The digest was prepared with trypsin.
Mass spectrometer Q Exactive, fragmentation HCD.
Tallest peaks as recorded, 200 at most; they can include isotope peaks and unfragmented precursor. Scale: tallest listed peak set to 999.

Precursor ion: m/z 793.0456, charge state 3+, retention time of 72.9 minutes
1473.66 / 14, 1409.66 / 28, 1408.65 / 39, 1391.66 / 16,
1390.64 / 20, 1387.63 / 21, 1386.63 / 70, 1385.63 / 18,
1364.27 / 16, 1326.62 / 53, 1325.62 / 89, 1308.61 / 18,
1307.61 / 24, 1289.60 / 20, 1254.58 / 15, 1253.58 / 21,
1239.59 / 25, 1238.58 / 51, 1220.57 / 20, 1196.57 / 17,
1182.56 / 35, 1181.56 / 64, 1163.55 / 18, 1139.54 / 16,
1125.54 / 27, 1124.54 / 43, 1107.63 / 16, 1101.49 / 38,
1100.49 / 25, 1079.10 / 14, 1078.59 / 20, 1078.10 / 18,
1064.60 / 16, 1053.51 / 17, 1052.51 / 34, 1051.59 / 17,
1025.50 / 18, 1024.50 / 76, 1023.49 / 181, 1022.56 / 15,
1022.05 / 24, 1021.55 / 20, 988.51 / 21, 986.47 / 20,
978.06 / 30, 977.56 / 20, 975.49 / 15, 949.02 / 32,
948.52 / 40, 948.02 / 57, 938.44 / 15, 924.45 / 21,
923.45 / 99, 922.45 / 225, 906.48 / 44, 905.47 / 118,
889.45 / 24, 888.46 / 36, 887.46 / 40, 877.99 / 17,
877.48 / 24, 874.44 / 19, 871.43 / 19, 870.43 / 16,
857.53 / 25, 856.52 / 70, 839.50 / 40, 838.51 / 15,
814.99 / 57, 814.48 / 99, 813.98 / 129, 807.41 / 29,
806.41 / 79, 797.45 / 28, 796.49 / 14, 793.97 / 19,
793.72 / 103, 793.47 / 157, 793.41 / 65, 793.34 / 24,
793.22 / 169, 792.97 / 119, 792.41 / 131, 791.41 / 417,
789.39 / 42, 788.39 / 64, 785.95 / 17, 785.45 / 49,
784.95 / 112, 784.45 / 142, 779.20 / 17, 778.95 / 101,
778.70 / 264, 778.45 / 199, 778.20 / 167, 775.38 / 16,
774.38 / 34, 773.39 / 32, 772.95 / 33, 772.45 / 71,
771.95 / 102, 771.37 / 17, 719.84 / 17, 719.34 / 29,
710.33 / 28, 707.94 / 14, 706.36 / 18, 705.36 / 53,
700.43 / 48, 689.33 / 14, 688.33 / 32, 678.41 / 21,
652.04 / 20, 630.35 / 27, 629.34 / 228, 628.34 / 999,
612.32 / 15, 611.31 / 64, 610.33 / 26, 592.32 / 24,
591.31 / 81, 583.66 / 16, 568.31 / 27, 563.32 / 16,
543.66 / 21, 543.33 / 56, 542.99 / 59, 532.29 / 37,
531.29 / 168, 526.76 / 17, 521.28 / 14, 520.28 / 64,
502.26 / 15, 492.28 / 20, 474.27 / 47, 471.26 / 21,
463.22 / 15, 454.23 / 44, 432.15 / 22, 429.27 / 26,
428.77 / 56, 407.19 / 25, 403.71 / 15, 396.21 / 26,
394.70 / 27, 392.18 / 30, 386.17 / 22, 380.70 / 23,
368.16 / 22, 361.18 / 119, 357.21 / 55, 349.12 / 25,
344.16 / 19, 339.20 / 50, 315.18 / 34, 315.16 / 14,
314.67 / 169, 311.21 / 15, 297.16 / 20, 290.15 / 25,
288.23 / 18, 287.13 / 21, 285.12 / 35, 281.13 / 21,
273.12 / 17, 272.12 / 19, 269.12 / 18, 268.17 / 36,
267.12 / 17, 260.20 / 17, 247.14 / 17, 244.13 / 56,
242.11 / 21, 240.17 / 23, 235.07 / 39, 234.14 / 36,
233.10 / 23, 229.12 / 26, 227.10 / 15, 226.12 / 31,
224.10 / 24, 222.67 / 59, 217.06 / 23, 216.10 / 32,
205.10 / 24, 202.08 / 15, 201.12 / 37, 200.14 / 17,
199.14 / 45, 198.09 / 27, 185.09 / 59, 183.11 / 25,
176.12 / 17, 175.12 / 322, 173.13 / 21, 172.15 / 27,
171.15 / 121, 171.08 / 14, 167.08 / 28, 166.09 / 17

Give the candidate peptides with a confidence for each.
KDLYANTVM[Oxidation]SGGTTMYPGIADR
How sure: near certain

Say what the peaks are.
628.34 = y6+, 791.41 = y7+, 175.12 = y1+, 629.34 = y6+ iso1, 922.45 = y8+, 1023.49 = y9+, 314.67 = y6++, 531.29 = y5+, 792.41 = y7+ iso1, 361.18 = y3+, 905.47 = b8+, 923.45 = y8+ iso1, 1325.62 = y13+, 591.31 = b5+, 806.41 = b7+, 1024.50 = y9+ iso1, 788.39 = b7-H2O+, 1181.56 = y11+, 611.31 = y6-NH3+, 520.28 = b4+, 244.13 = b2+, 357.21 = b3+, 1326.62 = y13+ iso1, 705.36 = b6+, 1238.58 = y12+, 339.20 = b3-H2O+, 474.27 = y4+, 454.23 = int(PGIAD), 906.48 = b8+ iso1, 1124.54 = y10+, 887.46 = b8-H2O+, 1408.65 = y14-CH4SO+, 235.07 = int(M[Oxidation]S), 201.12 = int(TV), 532.29 = y5+ iso1, 268.17 = int(PGI), 1182.56 = y11+ iso1, 315.18 = y6++ iso1, 1052.51 = b9+, 774.38 = y7-NH3+, 773.39 = y7-H2O+, 216.10 = int(NT), 688.33 = b6-NH3+, 226.12 = b2-H2O+, 392.18 = int(DLY), 719.34 = b14-H2O++, 807.41 = b7+ iso1, 1409.66 = y14-CH4SO+ iso1, 630.35 = y6+ iso2, 394.70 = b7-H2O++, 1125.54 = y10+ iso1, 198.09 = int(NT-H2O), 610.33 = y6-H2O+, 396.21 = y7++, 229.12 = int(DL), 349.12 = int(M[Oxidation]SGG), 183.11 = int(TV-H2O), 290.15 = y2+, 1239.59 = y12+ iso1, 205.10 = int(TM-CO), 877.48 = a8+, 1307.61 = y13-H2O+, 592.32 = b5+ iso1, 233.10 = int(TM), 217.06 = int(M[Oxidation]S-H2O), 1253.58 = b12+, 988.51 = b9-CH4SO+, 173.13 = int(TV-CO), 287.13 = int(ANT), 924.45 = y8+ iso2, 492.28 = a4+, 297.16 = int(NTV-H2O), 1220.57 = y12-H2O+, 344.16 = y3-NH3+, 1308.61 = y13-H2O+ iso1, 1025.50 = y9+ iso2, 706.36 = b6+ iso1, 269.12 = int(ANT-H2O), 1163.55 = y11-H2O+, 176.12 = y1+ iso1, 1196.57 = b11+, 719.84 = b14-H2O++ iso1, 273.12 = y2-NH3+, 1053.51 = b9+ iso1, 526.76 = b9++, 563.32 = a5+, 1139.54 = b10+, 775.38 = y7-NH3+ iso1, 612.32 = y6-NH3+ iso1, 463.22 = int(DLYA), 502.26 = b4-H2O+, 1254.58 = b12+ iso1, 227.10 = b2-NH3+, 403.71 = b7++, 202.08 = int(SGG), 315.16 = int(NTV), 689.33 = b6-NH3+ iso1, 521.28 = b4+ iso1

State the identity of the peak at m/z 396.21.
m/z 396.21: y7++, the last 7 residues (YPGIADR), charge 2+.

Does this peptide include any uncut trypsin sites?
The enzyme failed to cut after K1, giving a count of 1.